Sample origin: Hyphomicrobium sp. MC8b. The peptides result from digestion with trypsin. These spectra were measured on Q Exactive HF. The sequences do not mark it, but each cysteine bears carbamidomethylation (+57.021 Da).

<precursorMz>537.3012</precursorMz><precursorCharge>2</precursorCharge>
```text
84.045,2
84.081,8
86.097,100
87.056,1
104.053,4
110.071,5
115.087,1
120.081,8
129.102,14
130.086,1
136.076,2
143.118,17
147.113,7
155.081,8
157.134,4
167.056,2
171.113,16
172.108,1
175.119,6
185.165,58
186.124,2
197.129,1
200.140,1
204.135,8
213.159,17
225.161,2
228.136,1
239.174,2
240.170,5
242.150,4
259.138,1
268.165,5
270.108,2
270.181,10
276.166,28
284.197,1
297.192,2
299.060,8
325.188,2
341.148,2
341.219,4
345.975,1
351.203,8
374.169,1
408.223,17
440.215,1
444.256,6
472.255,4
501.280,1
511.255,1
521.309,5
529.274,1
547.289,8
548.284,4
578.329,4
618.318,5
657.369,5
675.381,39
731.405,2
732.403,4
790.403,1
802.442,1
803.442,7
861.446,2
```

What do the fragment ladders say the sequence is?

Neutral mass 1072.588 Da (precursor m/z 537.3012, 2+).

We read the y series from the C-terminus, starting from water plus a proton (19.018):
y1 147.113: +128.095 = K
y2 204.135: +57.022 = G
y3 351.203: +147.068 = F
y4 408.223: +57.020 = G
y5 521.309: +113.086 = L/I
y6 578.329: +57.020 = G
y7 675.381: +97.052 = P
y8 790.403: +115.022 = D
y9 861.446: +71.043 = A
Last y ion to MH+: 212.15 = tentatively L/I + V, order unknown

b series, reading in from the N-terminus, initial value a proton (1.007):
b2 213.159: +212.152 = tentatively L/I + V, order unknown
b3 284.197: +71.038 = A

These singly charged ions give only part of the sequence: [212.152 Da]ADPGLGFGK. L stands for leucine or isoleucine, which have the same mass.

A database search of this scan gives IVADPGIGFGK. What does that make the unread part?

- IV: calculated 212.152, observed 212.152
Its calculated mass is 1072.592 Da, and the precursor gives 1072.588.

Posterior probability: 0.99
Matched peaks: [(84.08, "immonium K-17"), (86.10, "immonium L/I"), (120.08, "immonium F"), (129.10, "y1-18"), (130.09, "y1-17"), (143.12, "int. VA-28"), (147.11, "y1"), (155.08, "int. PG"), (171.11, "int. VA"), (185.17, "a2"), (186.12, "y2-18"), (204.14, "y2"), (213.16, "b2"), (228.14, "int. GIG"), (268.17, "int. PGI"), (270.11, "int. DPG"), (284.20, "b3"), (325.19, "int. PGIG"), (341.15, "int. ADPG"), (351.20, "y3"), (408.22, "y4"), (472.26, "int. PGIGF"), (521.31, "y5"), (529.27, "int. PGIGFG"), (578.33, "y6"), (675.38, "y7"), (790.40, "y8"), (861.45, "y9")]